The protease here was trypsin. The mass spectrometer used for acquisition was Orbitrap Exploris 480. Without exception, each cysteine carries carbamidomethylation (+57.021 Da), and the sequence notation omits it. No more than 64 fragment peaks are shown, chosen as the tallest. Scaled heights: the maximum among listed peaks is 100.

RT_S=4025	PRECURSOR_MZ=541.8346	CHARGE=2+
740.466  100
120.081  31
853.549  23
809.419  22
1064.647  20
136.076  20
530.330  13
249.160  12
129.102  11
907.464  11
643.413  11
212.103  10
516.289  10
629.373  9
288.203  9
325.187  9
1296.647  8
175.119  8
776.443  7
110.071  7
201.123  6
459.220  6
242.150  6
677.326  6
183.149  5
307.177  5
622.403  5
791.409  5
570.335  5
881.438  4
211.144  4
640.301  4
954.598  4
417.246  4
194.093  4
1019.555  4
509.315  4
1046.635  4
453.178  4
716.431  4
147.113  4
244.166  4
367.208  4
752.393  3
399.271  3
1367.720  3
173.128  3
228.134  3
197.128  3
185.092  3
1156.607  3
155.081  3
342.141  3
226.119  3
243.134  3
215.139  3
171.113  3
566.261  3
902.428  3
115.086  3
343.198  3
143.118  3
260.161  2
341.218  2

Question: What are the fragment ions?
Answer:
* 175.119 = y1
* 212.103 = b2-H2O
* 288.203 = y2
* 325.187 = b3-H2O
* 343.198 = b3
* 417.246 = y3
* 530.330 = y4
* 643.413 = y5
* 740.466 = y6
* 853.549 = y7
* 954.598 = y8

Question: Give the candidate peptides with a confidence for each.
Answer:
1. QTLPLLELR (99%)

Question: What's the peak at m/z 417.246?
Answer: m/z 417.246 is assigned as y3, that is, the last 3 residues (ELR), charge 1+.

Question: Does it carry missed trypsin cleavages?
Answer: It has none.

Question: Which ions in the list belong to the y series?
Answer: y1, y2, y3, y4, y5, y6, y7 and y8.